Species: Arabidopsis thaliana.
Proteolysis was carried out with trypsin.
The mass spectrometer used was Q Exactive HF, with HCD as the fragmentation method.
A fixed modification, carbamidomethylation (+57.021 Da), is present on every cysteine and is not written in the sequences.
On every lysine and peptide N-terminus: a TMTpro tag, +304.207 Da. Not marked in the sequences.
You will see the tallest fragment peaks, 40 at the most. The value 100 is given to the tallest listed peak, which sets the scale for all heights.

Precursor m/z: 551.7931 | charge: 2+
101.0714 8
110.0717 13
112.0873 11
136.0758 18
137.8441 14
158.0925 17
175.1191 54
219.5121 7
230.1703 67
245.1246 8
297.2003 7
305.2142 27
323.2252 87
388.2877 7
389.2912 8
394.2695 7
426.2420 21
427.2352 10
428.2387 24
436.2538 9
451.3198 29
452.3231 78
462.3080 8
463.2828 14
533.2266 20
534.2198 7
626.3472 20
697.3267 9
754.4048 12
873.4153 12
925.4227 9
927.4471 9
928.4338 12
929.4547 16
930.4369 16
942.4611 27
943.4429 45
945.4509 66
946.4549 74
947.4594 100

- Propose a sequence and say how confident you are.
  {"TGYQSSR": "99%"}

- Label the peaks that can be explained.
  101.0714 (imm. Q) | 112.0873 (imm. R-NH3) | 136.0758 (imm. Y) | 158.0925 (y1-NH3) | 175.1191 (y1) | 245.1246 (y2-NH3) | 305.2142 (intact tag) | 463.2828 (b2) | 626.3472 (b3) | 697.3267 (y6) | 754.4048 (b4)

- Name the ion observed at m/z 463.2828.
  The ion observed at m/z 463.2828 is b2. It represents the first 2 residues (TG), charge 1+.

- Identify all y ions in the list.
  y1 and y6.